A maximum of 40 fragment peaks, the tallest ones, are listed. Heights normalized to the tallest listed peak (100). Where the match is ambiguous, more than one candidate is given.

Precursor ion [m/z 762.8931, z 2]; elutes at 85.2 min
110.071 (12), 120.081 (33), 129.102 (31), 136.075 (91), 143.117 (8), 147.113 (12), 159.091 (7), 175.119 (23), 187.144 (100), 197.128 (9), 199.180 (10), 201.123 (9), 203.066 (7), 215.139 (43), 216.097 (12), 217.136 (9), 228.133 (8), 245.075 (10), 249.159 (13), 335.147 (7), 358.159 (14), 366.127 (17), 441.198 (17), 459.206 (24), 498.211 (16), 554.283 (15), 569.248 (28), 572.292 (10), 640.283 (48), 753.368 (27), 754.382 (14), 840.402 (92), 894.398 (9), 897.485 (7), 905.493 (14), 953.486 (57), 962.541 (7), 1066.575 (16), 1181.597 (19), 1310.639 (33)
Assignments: 136.075 Y immonium, 175.119 y1, 187.144 a2, 197.128 b2-18, 201.123 int(LS), 215.139 b2, 245.075 int(ED), 335.147 y2, 358.159 int(IED), 441.198 b4-18, 459.206 b4, 498.211 y3, 554.283 b5-18, 569.248 y4, 572.292 b5, 640.283 y5, 753.368 y6, 754.382 precursor-17^2+, 840.402 y7, 953.486 y8, 1066.575 y9, 1181.597 y10, 1310.639 y11
Suggested sequence: TIEDLLSLAAYC(cam)R
Reliability: very high, 99%
Modifications: carbamidomethylation on C12; Molecular formula: C66H109N17O22S; Error: +4.1 ppm; Cleavages seen: 11 of 12; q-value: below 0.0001; Taxon: Nasonia vitripennis; Order not shown by the fragments: T1-I2

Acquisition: Material from Nasonia vitripennis was analysed. The enzyme used for digestion was trypsin. Tandem mass spectra were obtained on Q Exactive HF.